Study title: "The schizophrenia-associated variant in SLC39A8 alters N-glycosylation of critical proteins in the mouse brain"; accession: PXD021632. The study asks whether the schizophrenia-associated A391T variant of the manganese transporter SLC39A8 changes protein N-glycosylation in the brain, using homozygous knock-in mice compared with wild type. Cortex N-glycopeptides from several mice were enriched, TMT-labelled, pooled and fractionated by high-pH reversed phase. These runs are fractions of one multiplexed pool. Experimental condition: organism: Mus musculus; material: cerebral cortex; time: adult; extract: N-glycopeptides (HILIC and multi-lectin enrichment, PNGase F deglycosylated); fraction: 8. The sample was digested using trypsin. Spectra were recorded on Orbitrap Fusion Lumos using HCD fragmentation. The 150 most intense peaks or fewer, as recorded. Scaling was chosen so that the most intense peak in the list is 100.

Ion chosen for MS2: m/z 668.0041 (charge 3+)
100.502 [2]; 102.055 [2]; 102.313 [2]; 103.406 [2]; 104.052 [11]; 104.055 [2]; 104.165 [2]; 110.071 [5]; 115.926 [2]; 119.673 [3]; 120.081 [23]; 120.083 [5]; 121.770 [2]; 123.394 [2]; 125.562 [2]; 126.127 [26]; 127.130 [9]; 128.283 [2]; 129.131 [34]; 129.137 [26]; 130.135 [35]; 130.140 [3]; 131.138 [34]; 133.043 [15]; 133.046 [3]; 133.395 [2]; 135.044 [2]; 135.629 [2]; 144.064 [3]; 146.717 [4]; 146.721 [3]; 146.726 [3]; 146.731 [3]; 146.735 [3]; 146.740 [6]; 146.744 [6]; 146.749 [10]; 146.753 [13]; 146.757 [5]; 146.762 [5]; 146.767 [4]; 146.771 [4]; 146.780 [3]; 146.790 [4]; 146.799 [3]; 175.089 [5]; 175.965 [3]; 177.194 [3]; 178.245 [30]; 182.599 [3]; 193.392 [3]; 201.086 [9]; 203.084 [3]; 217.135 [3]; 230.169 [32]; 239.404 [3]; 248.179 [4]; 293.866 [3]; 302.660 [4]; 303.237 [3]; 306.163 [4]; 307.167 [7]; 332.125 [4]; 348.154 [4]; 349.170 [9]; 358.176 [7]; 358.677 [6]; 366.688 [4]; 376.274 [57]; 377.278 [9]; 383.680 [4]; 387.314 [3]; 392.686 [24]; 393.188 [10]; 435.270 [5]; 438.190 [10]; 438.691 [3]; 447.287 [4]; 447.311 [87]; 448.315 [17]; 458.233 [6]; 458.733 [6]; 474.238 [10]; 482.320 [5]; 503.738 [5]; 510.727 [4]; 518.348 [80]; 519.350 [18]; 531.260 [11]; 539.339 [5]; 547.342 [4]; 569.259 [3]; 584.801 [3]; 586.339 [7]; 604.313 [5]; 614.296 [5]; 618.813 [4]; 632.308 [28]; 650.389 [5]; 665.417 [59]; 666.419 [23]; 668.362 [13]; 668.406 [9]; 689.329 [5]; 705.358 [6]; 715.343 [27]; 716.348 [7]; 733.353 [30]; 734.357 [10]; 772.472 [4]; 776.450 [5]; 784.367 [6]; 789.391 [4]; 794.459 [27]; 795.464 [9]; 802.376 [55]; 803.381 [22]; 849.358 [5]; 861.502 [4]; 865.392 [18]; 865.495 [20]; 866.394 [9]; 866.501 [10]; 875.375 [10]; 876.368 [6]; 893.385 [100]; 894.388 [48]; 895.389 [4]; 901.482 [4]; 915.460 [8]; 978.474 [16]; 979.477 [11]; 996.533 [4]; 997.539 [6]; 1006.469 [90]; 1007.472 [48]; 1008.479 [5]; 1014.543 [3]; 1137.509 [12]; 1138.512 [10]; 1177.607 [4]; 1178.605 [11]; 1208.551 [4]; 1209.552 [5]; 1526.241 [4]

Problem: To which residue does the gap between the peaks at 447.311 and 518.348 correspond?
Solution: Difference 71.037, in line with alanine (A) (residue mass 71.037).

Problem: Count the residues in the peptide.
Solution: 14 residues long.

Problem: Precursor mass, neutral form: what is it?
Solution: The value is 2000.990 Da, the product of (m/z − 1.00728) and 3.

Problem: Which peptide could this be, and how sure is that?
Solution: (tmt)-EN(deam)GTTC(cam)LMAEFAAK(tmt)
How sure: 98%
Also possible: none found

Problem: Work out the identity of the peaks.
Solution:
102.06 Imm-E
104.05 Imm-M
120.08 Imm-F
126.13 tag reporter
127.13 tag reporter
129.13 tag reporter
129.14 tag reporter
130.14 tag reporter
130.14 tag reporter
131.14 tag reporter
133.04 Imm-C(cam)
175.09 MA-CO internal
201.09 AE internal
203.08 MA internal
230.17 intact tag
332.13 MAE internal
348.15 AEF internal
376.27 y1
377.28 y1 isotope
447.31 y2
448.32 y2 isotope
474.24 b2
518.35 y3
519.35 y3 isotope
531.26 b3
604.31 a4
614.30 b4-H2O
632.31 b4
665.42 y4
666.42 y4 isotope
705.36 a5
715.34 b5-H2O
716.35 b5-H2O isotope
733.35 b5
734.36 b5 isotope
776.45 y5-H2O
794.46 y5
795.46 y5 isotope
865.39 a6
865.50 y6
866.39 a6 isotope
866.50 y6 isotope
875.38 b6-H2O
876.37 b6-H2O isotope
893.39 b6
894.39 b6 isotope
895.39 b6 2nd isotope
978.47 a7
979.48 a7 isotope
996.53 y7
1006.47 b7
1007.47 b7 isotope
1008.48 b7 2nd isotope
1137.51 b8
1138.51 b8 isotope
1208.55 b9
1209.55 b9 isotope

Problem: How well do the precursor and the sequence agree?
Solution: Taking 668.0057 as the calculated m/z, the error equals -2.4 ppm.

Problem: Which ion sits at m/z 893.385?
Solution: m/z 893.385 is b6: the first 6 residues (ENGTTC), charge 1+.

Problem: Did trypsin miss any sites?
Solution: Missed cleavages: none.

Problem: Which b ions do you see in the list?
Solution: b2, b3, b4, b5, b6, b7, b8 and b9.